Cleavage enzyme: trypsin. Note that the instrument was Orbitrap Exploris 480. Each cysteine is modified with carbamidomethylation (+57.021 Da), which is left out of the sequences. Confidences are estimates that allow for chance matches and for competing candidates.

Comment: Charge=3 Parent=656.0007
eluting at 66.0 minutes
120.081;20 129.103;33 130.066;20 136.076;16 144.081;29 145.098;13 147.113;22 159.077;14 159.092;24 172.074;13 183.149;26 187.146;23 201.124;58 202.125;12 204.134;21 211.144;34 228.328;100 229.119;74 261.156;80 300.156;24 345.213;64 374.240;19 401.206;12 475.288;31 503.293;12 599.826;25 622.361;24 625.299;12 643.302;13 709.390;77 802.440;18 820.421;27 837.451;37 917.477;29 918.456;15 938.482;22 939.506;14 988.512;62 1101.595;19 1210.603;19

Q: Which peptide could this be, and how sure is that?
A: VEATGQGIGNTTQSFTIGGK
Est. probability: 0.99
Other candidates: -

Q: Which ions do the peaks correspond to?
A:
147.113,y1 +K
204.134,y2 +G
261.156,y3 +G
374.240,y4 +I
475.288,y5 +T
622.361,y6 +F
709.390,y7 +S
837.451,y8 +Q
1210.603,y12
229.119,b2 +VE
300.156,b3 +A
401.206,b4 +T
643.302,b7 +GQG
129.103,y1-H2O
820.421,y8-NH3
625.299,b7-H2O
201.124,a2
159.077,internal TG
120.081,Imm-F

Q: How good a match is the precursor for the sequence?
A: The calculated m/z is 656.0007, so the error is 0.0 ppm.

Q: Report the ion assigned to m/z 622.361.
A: It is y6 at m/z 622.361: the last 6 residues (FTIGGK), charge 1+.

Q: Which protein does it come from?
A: Outer membrane protein beta-barrel domain-containing protein (NCTC10529_01693, A0AAX2J7N4), residues 108 to 127.